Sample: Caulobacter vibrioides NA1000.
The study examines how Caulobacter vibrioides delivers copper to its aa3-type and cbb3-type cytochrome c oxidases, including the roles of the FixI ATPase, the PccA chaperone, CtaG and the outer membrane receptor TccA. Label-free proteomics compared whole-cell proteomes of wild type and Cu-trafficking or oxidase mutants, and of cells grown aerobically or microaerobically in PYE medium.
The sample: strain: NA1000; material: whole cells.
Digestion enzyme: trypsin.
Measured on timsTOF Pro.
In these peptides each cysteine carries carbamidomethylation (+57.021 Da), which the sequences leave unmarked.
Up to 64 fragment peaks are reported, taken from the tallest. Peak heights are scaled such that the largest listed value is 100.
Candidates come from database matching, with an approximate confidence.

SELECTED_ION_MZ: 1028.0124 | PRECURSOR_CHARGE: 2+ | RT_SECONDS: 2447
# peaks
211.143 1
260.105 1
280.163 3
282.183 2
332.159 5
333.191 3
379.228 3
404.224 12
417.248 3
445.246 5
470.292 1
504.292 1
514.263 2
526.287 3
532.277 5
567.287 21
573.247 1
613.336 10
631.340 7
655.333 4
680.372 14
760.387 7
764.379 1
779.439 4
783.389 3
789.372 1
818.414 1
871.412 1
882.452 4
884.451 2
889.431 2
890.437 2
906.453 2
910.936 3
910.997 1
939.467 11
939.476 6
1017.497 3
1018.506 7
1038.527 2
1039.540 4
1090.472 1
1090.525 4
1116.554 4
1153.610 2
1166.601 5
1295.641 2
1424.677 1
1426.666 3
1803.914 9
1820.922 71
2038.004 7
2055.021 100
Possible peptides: {"YAPLSVEEQVCVIYAGTR": "99%"}
Chemical formula: C91H143N23O29S; Bond coverage: 14 of 17; Specificity: one end was not made by the enzyme; Order not shown by the fragments: Y1-A2, G16-R18
Matched peaks: 211.143 is int. PL, 260.105 is int. VC, 282.183 is int. APL, 332.159 is b3, 333.191 is y3, 404.224 is y4, 417.248 is a4, 445.246 is b4, 514.263 is b5-H2O, 526.287 is int. PLSVE, 532.277 is b5, 567.287 is y5, 613.336 is b6-H2O, 631.340 is b6, 655.333 is int. PLSVEE, 680.372 is y6, 760.387 is b7, 779.439 is y7, 871.412 is b8-H2O, 889.431 is b8, 939.476 is y8, 1017.497 is b9, 1038.527 is y9, 1116.554 is b10, 1166.601 is y10, 1295.641 is y11, 1424.677 is y12, 1803.914 is y16-NH3, 1820.922 is y16, 2055.021 is prec